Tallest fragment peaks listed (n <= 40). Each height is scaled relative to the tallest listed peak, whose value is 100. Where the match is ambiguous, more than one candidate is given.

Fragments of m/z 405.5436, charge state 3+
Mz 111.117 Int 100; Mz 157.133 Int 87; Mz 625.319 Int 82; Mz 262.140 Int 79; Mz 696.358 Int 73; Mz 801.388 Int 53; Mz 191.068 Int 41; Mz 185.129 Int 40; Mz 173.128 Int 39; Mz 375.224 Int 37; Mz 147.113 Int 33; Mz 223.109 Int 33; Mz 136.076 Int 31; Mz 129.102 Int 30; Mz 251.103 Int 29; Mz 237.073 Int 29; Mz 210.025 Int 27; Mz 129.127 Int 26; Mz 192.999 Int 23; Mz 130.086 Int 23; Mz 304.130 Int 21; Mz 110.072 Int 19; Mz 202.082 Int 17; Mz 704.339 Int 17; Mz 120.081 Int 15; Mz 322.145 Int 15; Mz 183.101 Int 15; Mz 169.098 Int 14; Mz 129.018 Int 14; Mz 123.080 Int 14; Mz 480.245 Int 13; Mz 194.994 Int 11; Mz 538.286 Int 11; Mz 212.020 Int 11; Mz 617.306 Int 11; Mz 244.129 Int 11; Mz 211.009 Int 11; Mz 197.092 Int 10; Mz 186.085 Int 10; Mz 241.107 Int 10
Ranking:
#1 VNSLPSHFGEK	99%
Modified residues: none | Elemental formula: C54H83N15O17 | Matched intensity: 19% | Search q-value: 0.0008 | Measured neutral mass: 1213.609 Da
Identified fragments:
Mz 111.117 Int 100 ?; Mz 157.133 Int 87 ?; Mz 625.319 Int 82 ?; Mz 262.140 Int 79 ?; Mz 696.358 Int 73 ?; Mz 801.388 Int 53 y7; Mz 191.068 Int 41 ?; Mz 185.129 Int 40 ?; Mz 173.128 Int 39 ?; Mz 375.224 Int 37 ?; Mz 147.113 Int 33 y1; Mz 223.109 Int 33 ?; Mz 136.076 Int 31 ?; Mz 129.102 Int 30 y1-H2O; Mz 251.103 Int 29 ?; Mz 237.073 Int 29 ?; Mz 210.025 Int 27 ?; Mz 129.127 Int 26 ?; Mz 192.999 Int 23 ?; Mz 130.086 Int 23 y1-NH3; Mz 304.130 Int 21 ?; Mz 110.072 Int 19 imm. H; Mz 202.082 Int 17 ?; Mz 704.339 Int 17 y6; Mz 120.081 Int 15 imm. F; Mz 322.145 Int 15 ?; Mz 183.101 Int 15 ?; Mz 169.098 Int 14 ?; Mz 129.018 Int 14 ?; Mz 123.080 Int 14 ?; Mz 480.245 Int 13 y4; Mz 194.994 Int 11 ?; Mz 538.286 Int 11 ?; Mz 212.020 Int 11 ?; Mz 617.306 Int 11 y5; Mz 244.129 Int 11 ?; Mz 211.009 Int 11 ?; Mz 197.092 Int 10 b2-NH3; Mz 186.085 Int 10 ?; Mz 241.107 Int 10 ?

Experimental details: The analysed material came from Synechococcus elongatus PCC 7942 = FACHB-805. Experimental condition: strain: PCC 7942; material: cells; genotype: sucrose export strain (CscB-SPS); extract: streptavidin-enriched biotinylated proteins; comparison: RpaA-APEX2 bait versus parent strain without fusion. Digestion enzyme: trypsin. What were the spectra measured on? Q Exactive. Peaks come from MaxQuant's processed lists, in which most multiply charged fragments are given as 1+.